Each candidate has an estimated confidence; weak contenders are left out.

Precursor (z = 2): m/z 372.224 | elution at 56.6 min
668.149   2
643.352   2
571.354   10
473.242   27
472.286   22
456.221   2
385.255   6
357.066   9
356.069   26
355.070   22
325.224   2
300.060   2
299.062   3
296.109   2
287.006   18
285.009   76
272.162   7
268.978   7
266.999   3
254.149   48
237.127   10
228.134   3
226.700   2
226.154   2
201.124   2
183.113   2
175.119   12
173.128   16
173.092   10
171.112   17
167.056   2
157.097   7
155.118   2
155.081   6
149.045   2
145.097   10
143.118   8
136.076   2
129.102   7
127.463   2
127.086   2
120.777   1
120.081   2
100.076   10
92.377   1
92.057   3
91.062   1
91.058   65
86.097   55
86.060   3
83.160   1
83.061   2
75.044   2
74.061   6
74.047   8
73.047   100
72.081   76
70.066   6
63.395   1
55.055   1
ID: VATISPR, moderate, 70%; or SLALSPR, very weak, 5%
Marked peaks for the first candidate: 70.066 Imm-P | 72.081 Imm-V | 74.061 Imm-T | 86.097 Imm-L/I | 143.118 a2 | 171.112 b2 | 175.119 y1 | 228.134 y4-NH3++ | 254.149 b3-H2O | 272.162 b3 | 472.286 b5

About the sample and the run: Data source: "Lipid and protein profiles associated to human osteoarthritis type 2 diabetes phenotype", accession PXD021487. Species sampled: Homo sapiens. The sample: material: cartilage tissue; clinical group: osteoarthritis; extract: tryptic peptide digest. The peptides come from proteins digested with trypsin. Instrument: Q Exactive (fragmentation by HCD).